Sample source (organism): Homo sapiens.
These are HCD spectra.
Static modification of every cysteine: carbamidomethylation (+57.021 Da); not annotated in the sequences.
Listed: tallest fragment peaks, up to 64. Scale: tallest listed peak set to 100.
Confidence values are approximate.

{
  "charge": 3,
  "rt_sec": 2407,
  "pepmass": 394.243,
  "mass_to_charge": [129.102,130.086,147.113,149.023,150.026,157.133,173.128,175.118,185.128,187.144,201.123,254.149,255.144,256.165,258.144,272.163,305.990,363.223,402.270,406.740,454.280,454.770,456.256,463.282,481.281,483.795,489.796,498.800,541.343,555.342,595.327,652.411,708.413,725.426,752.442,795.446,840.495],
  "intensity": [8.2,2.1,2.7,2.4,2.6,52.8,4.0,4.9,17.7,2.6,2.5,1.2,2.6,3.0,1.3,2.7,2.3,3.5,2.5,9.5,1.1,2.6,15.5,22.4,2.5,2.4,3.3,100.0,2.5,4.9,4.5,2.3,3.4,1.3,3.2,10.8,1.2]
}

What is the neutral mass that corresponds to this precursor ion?
1179.707 Da, which is the difference m/z − 1.00728 multiplied by 3.

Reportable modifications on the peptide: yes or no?
No, nothing to report.

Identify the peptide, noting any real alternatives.
ALALSLRPSPR
Conf.: near certain, 99%

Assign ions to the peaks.
a2 = 157.133; int(LS-CO) = 173.128; y1 = 175.118; b2 = 185.128; int(LS) = 201.123; y2-NH3 = 255.144; b3 = 256.165; y6²⁺ = 363.223; y7²⁺ = 406.740; y8-H2O²⁺ = 454.280; y8-NH3²⁺ = 454.770; y4 = 456.256; y8²⁺ = 463.282; y9-H2O²⁺ = 489.796; y9²⁺ = 498.800; y10²⁺ = 555.342; y5-NH3 = 595.327; y6-NH3 = 708.413; y7-NH3 = 795.446

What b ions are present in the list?
b2 and b3.

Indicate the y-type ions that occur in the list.
y1, y4, y6, y7, y8, y9 and y10.